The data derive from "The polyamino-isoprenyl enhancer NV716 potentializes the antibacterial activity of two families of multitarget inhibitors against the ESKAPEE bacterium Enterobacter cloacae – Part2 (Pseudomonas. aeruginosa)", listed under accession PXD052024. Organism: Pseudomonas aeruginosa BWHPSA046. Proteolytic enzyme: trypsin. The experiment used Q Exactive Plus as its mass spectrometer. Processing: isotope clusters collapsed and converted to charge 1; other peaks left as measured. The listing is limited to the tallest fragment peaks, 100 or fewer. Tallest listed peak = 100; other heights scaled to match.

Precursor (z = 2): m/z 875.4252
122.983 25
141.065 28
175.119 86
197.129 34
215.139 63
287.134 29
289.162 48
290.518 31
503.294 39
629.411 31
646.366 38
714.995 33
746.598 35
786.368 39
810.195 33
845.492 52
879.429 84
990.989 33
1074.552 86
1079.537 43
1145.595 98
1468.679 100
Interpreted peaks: {"y1": 175.119, "y3": 289.162, "y5": 503.294, "y9": 845.492, "y11": 1074.552, "y12": 1145.595, "a2": 215.139}
Potential peptides:
1. EIASGM(ox)ANDSLAALTGGR | 0.90
Mods: oxidation on M6 | Chemical formula: C70H120N22O28S | Monoisotopic mass: 1748.8363 Da | Precursor mass error: -0.3 ppm | Backbone bonds with an ion: 6 of 17 | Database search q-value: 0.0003 | Measured neutral mass: 1748.836 Da